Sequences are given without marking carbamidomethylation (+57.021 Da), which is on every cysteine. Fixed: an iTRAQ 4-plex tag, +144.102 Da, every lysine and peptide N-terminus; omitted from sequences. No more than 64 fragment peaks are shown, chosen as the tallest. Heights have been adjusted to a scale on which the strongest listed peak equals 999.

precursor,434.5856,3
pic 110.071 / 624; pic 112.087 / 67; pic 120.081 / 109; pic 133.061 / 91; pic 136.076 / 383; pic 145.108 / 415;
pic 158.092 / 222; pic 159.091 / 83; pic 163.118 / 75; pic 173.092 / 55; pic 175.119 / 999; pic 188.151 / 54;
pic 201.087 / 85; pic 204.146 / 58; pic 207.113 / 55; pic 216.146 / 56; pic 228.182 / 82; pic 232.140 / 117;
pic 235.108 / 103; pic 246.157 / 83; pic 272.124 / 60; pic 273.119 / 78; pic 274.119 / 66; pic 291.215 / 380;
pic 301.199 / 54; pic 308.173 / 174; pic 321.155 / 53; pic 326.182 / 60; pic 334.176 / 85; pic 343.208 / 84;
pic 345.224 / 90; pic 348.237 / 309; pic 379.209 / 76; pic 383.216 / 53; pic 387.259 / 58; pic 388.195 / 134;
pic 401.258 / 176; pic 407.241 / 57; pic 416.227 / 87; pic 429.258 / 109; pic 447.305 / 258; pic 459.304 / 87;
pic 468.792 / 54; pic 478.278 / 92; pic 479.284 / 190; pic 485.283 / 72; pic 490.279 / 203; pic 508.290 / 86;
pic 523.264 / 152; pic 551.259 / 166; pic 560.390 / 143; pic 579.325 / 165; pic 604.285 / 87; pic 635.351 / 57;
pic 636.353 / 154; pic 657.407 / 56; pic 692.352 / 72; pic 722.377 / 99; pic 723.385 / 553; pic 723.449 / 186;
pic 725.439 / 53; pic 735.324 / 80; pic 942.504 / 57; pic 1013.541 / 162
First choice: AEALKYYR
Est. probability: 99%
Next best: -
Modifications: only the fixed ones
Theoretical neutral mass: 1300.7383 Da
From protein: Pyruvate dehydrogenase E1 component subunit alpha, testis-specific form, mitochondrial (Pdha2, P35487)
Species: Mus musculus
Measured neutral mass: 1300.735 Da
Order not fixed by the main ion series: L4-K5
Marked peaks:
y1	175.12
y6(2+)	479.28
b1	216.15
b3	416.23
b5(2+)	401.26
y1-17	158.09
y2-17	321.16
a1	188.15
R-17 immonium	112.09
Y immonium	136.08
whole tag	145.11

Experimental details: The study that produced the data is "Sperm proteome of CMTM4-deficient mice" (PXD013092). Material from Mus musculus was analysed. Pooled sperm proteins reduced with DTT, alkylated with iodoacetamide, trypsin digested overnight, iTRAQ labelled; analysed on a Q Exactive. The sample: material: sperm; itraq mix: Cmtm4 knockout and wild type. Protease used: trypsin. What were the spectra measured on? Q Exactive.